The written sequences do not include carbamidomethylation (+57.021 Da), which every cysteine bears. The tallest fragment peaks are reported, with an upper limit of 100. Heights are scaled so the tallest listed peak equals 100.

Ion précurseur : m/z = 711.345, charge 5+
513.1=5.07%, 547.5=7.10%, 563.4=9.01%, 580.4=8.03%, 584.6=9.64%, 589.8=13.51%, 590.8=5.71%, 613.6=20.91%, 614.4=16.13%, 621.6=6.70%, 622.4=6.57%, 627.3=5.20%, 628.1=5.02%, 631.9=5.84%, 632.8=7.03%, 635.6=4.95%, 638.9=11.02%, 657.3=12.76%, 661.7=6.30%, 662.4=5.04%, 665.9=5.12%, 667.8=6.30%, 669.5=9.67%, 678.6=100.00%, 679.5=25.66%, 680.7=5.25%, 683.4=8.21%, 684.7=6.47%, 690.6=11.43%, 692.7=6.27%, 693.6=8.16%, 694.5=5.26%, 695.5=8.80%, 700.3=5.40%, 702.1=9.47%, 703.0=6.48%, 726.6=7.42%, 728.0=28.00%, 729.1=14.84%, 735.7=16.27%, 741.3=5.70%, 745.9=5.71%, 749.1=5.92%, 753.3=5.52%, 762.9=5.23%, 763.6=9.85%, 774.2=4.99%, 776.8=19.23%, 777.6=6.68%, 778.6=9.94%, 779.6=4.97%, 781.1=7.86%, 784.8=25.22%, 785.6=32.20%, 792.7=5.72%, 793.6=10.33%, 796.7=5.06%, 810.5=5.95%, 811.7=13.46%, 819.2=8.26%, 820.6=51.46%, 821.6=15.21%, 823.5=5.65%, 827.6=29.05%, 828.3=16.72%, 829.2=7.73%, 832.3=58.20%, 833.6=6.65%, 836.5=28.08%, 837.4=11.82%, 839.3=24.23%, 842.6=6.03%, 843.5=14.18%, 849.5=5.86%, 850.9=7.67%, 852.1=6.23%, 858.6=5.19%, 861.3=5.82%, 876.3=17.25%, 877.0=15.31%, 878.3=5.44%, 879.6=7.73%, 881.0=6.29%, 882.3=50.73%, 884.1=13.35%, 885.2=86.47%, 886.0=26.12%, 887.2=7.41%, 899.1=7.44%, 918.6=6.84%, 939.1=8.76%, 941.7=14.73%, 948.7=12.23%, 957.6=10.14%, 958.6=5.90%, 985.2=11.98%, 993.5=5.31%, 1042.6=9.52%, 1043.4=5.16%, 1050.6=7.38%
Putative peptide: DLGM(ox)LVHEQGEMLDSIEANVETTAVHVEEGRK
Conf.: low
Next best: DLGMLVHEQGEM(ox)LDSIEANVETTAVHVEEGRK [very low]
Too few site-determining ions to place the modification firmly.
Observed mass: 3551.689 Da
Peaks accounted for (best match): 820.6 (y15++); 885.2 (y16++); 941.7 (y17++); 985.2 (y18++); 1042.6 (y19++); 957.6 (b17++); 678.6 (y12++ or b12++); 836.5 (b15++ or y7-H2O)

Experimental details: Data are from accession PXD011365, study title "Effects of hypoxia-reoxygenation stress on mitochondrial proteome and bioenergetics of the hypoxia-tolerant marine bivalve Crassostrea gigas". This sample is of Magallana gigas origin. The sample: material: gill mitochondria; extract: phosphoprotein-enriched mitochondrial proteins. Protease: trypsin. Fragment m/z values are accurate only to about 0.5.